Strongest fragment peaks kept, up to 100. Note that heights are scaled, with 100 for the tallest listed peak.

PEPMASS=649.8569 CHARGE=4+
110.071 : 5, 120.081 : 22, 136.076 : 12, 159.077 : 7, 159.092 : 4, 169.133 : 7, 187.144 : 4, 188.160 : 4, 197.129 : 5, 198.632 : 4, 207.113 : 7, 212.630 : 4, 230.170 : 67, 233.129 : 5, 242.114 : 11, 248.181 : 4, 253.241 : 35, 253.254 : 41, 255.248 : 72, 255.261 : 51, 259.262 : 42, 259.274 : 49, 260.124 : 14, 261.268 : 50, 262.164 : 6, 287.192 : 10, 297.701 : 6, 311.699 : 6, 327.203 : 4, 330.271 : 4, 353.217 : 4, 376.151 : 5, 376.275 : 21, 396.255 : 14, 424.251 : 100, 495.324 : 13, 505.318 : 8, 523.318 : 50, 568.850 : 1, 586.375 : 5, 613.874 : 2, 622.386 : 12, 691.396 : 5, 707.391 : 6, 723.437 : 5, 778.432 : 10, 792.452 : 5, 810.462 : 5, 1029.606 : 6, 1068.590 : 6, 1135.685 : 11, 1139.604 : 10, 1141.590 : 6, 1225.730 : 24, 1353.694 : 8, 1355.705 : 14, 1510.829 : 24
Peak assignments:
376.275: y1+
505.318: y2+
691.396: y3+
778.432: y4+
1135.685: y5+
707.391: y7++
1510.829: y8+
287.192: b1+
424.251: b2+
212.630: b2++
523.318: b3+
262.164: b3++
622.386: b4+
311.699: b4++
723.437: b5+
810.462: b6+
353.217: b5-H2O++
792.452: b6-H2O+
396.255: a2+
495.324: a3+
376.151: int. PYD
110.071: Imm-H
120.081: Imm-F
136.076: Imm-Y
159.092: Imm-W
230.170: cleaved tag
Call: [TMT6plex]-GHVVTSFEPYDK[TMT6plex]SWEK[TMT6plex]
Match confidence: high
Mods: a TMT 6/10/11-plex tag on the N-terminus, a TMT 6/10/11-plex tag on K12 and a TMT 6/10/11-plex tag on K16; Theoretical neutral mass: 2595.3942 Da; Matched intensity: 46%; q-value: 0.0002; Neutral mass: 2595.398 Da; Order taken from the database: F7-E8, Y10-D11

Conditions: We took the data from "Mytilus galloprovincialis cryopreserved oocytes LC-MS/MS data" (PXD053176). Sample: Mytilus galloprovincialis. Sample conditions: material: oocytes; multiplexed conditions: seawater control, DMSO 1.5 M, ethylene glycol 1.5 M, each cryoprotectant with flash freezing or monitored slow freezing; fraction: 6. The peptides come from proteins digested with trypsin. Instrument of acquisition: LTQ Orbitrap Elite.